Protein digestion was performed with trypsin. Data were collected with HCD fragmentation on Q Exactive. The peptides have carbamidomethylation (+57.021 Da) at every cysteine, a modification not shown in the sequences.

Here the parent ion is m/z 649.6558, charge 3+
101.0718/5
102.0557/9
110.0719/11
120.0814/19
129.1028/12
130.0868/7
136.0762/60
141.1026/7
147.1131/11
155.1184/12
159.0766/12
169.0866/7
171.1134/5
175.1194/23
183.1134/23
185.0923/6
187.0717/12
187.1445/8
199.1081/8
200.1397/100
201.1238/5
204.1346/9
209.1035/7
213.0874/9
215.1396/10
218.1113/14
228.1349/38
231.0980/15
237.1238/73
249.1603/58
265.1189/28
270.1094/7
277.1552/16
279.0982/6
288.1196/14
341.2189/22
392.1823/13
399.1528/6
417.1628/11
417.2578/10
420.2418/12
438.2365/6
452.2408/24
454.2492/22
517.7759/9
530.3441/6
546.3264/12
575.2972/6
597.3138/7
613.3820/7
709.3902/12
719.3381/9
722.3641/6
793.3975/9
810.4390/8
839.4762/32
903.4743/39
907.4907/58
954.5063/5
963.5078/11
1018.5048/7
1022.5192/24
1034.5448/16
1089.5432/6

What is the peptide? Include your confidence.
{"NLLTGETEADPEM[Oxidation]IK[GG]R": "99%"}

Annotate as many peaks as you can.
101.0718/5 n/a
102.0557/9 immonium E
110.0719/11 n/a
120.0814/19 n/a
129.1028/12 n/a
130.0868/7 n/a
136.0762/60 n/a
141.1026/7 n/a
147.1131/11 n/a
155.1184/12 n/a
159.0766/12 n/a
169.0866/7 n/a
171.1134/5 n/a
175.1194/23 y1
183.1134/23 n/a
185.0923/6 n/a
187.0717/12 n/a
187.1445/8 n/a
199.1081/8 n/a
200.1397/100 a2
201.1238/5 n/a
204.1346/9 n/a
209.1035/7 n/a
213.0874/9 n/a
215.1396/10 n/a
218.1113/14 n/a
228.1349/38 b2
231.0980/15 n/a
237.1238/73 n/a
249.1603/58 n/a
265.1189/28 n/a
270.1094/7 TGE-H2O internal
277.1552/16 n/a
279.0982/6 n/a
288.1196/14 TGE internal
341.2189/22 b3
392.1823/13 n/a
399.1528/6 n/a
417.1628/11 GETE internal
417.2578/10 y2
420.2418/12 y6-CH4SO++
438.2365/6 n/a
452.2408/24 y6++
454.2492/22 n/a
517.7759/9 n/a
530.3441/6 y3
546.3264/12 n/a
575.2972/6 n/a
597.3138/7 n/a
613.3820/7 y4-CH4SO
709.3902/12 n/a
719.3381/9 n/a
722.3641/6 n/a
793.3975/9 n/a
810.4390/8 n/a
839.4762/32 y6-CH4SO
903.4743/39 y6
907.4907/58 n/a
954.5063/5 y7-CH4SO
963.5078/11 n/a
1018.5048/7 y7
1022.5192/24 n/a
1034.5448/16 n/a
1089.5432/6 y8